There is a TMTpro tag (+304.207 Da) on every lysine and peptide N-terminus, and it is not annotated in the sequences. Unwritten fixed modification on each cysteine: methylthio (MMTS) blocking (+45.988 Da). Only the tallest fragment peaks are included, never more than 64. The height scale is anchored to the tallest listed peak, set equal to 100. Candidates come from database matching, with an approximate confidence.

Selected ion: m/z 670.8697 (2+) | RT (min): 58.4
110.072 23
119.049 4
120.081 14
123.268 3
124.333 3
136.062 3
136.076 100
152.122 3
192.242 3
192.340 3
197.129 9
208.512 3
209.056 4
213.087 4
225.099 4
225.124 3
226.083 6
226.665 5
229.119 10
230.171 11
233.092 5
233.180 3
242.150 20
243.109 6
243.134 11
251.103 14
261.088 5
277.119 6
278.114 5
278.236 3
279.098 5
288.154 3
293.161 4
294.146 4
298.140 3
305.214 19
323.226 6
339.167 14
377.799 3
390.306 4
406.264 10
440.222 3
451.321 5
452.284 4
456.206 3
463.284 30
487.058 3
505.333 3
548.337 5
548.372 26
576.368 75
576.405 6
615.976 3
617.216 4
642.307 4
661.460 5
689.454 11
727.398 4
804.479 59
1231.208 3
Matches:
1. TGLIDYNQL - very likely
Modifications: only the fixed ones; Monoisotopic mass: 1339.7308 Da; Bonds covered: 5 of 8; Protein's organism: Homo sapiens; Termini: one end was not made by the enzyme; Residues whose order the peaks leave open: Y6-L9
Peak assignments: 406.264 -> b(1), 463.284 -> b(2), 576.368 -> b(3), 689.454 -> b(4), 804.479 -> b(5), 242.150 -> y(2)-H2O, 243.134 -> y(2)-NH3, 548.372 -> a(3), 661.460 -> a(4), 229.119 -> int(ID), 243.109 -> int(NQ), 251.103 -> int(DY-CO), 278.114 -> int(YN), 279.098 -> int(DY), 136.076 -> imm Y, 305.214 -> tag ion

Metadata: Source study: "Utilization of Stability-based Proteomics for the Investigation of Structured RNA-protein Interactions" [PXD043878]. The sample was obtained from Homo sapiens. Sample details: strain: LNCaP; material: nuclear lysate. The peptides come from proteins digested with trypsin. Instrument: Orbitrap Exploris 480, HCD.